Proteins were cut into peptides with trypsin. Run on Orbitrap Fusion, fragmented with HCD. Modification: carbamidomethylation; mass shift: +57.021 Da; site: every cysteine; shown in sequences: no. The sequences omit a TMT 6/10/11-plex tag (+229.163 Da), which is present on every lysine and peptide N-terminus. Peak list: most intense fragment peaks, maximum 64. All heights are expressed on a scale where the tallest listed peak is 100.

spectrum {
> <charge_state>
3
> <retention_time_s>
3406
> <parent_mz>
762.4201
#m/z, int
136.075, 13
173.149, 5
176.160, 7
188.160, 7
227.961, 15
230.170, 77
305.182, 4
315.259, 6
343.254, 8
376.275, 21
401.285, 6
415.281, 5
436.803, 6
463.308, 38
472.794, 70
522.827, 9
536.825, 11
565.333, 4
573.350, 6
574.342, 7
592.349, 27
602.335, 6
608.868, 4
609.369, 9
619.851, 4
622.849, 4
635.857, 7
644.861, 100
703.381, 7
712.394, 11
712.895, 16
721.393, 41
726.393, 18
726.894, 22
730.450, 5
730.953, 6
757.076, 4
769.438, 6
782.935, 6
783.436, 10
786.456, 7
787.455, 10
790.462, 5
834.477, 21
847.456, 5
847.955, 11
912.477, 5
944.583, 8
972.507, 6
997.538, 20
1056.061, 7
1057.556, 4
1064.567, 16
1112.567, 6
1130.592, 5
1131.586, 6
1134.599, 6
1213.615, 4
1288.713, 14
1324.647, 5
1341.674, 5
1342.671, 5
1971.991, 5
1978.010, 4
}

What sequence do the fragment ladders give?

The precursor m/z of 762.4201 at charge 3+ translates to a neutral mass of 2284.238 Da.

y ions in order from the C-terminus, measured from water plus a proton (19.018):
y1 376.275: +357.257 = K(+229.16)
y2 463.308: +87.033 = S
y3 592.349: +129.041 = E
y4 721.393: +129.044 = E
y5 834.477: +113.084 = L/I
y6 997.538: +163.061 = Y
y7 1112.567: +115.029 = D
y8 1213.615: +101.048 = T
y9 1341.674: +128.059 = Q
Spacing between the final y ion and MH+: 943.57 = residues left unassigned

b series from the N-terminal end, starting value H+ (1.007):
b1 343.254: +342.247 = L/I with the terminal +229.16
b? 944.583: +601.329 = residues left unassigned
b? 1288.713: +344.130 = residues left unassigned

From these steps alone: L<gap 601.329>QTDYLEESK. L stands for leucine or isoleucine, which have the same mass.

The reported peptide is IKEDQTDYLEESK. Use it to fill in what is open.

Gap 601.329 -> K(tmt)ED (601.327)
The whole peptide comes to 2284.241 Da, against 2284.238 measured.

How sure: 0.99
Fragment matches: Y immonium at 136.08; whole tag at 230.17; a(1) at 315.26; b(1) at 343.25; y(1) at 376.28; b(3)^2 at 415.28; y(2) at 463.31; b(4)^2 at 472.79; b(5)^2 at 536.83; y(3)-18 at 574.34; y(3) at 592.35; internal-KED at 602.34; b(7)-18^2 at 635.86; b(7)^2 at 644.86; y(4)-18 at 703.38; y(4) at 721.39; b(8)^2 at 726.39; b(8)^2 isotope at 726.89; b(9)^2 at 782.94; b(9)^2 isotope at 783.44; y(5) at 834.48; b(10)^2 at 847.46; b(10)^2 isotope at 847.96; b(4) at 944.58; y(6) at 997.54; y(7) at 1112.57; y(8) at 1213.62; b(7) at 1288.71; y(9)-17 at 1324.65; y(9) at 1341.67; y(9) isotope at 1342.67